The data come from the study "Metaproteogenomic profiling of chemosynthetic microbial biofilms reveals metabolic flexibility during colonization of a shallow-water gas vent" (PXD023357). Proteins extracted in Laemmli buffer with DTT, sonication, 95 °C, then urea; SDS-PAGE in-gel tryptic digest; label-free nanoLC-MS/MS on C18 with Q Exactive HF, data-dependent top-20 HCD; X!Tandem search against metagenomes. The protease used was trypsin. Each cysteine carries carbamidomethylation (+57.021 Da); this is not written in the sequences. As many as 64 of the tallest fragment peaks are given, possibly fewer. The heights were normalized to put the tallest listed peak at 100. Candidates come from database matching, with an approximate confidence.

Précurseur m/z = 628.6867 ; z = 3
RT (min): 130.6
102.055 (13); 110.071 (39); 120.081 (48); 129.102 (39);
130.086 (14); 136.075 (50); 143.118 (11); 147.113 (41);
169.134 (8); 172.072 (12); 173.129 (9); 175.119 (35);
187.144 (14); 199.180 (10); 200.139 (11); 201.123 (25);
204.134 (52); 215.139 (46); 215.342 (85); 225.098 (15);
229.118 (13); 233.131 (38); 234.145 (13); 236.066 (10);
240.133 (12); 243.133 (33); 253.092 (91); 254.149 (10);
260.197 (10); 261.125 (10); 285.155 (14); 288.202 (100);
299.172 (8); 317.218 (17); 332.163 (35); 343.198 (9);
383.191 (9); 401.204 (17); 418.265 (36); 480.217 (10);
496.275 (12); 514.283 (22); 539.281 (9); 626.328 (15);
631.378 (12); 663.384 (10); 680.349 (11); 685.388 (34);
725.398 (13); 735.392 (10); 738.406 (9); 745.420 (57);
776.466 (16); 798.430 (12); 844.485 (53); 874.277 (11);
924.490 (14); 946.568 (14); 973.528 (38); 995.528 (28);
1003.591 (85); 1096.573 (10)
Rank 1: IEGTLIGNIEVNNVTIGK (0.75); or IEGTLLGNIEVNNVTIGK (0.25)
Leucine and isoleucine cannot be told apart here.
Observed mass: 1883.038 Da
Fragment assignments under the best match:
102.055 (13) E immonium; 110.071 (39) ?; 120.081 (48) ?; 129.102 (39) y1-H2O;
130.086 (14) y1-NH3; 136.075 (50) ?; 143.118 (11) ?; 147.113 (41) y1;
169.134 (8) ?; 172.072 (12) ?; 173.129 (9) ?; 175.119 (35) ?;
187.144 (14) ?; 199.180 (10) ?; 200.139 (11) ?; 201.123 (25) y4-NH3 2+;
204.134 (52) y2; 215.139 (46) a2; 215.342 (85) ?; 225.098 (15) ?;
229.118 (13) ?; 233.131 (38) ?; 234.145 (13) ?; 236.066 (10) ?;
240.133 (12) ?; 243.133 (33) b2; 253.092 (91) ?; 254.149 (10) ?;
260.197 (10) ?; 261.125 (10) ?; 285.155 (14) internal-IGN; 288.202 (100) ?;
299.172 (8) ?; 317.218 (17) y3; 332.163 (35) ?; 343.198 (9) ?;
383.191 (9) b4-H2O; 401.204 (17) b4; 418.265 (36) y4; 480.217 (10) ?;
496.275 (12) b5-H2O; 514.283 (22) b5; 539.281 (9) ?; 626.328 (15) ?;
631.378 (12) y6; 663.384 (10) ?; 680.349 (11) ?; 685.388 (34) ?;
725.398 (13) ?; 735.392 (10) ?; 738.406 (9) ?; 745.420 (57) y7;
776.466 (16) ?; 798.430 (12) b8; 844.485 (53) y8; 874.277 (11) ?;
924.490 (14) ?; 946.568 (14) ?; 973.528 (38) y9; 995.528 (28) ?;
1003.591 (85) ?; 1096.573 (10) ?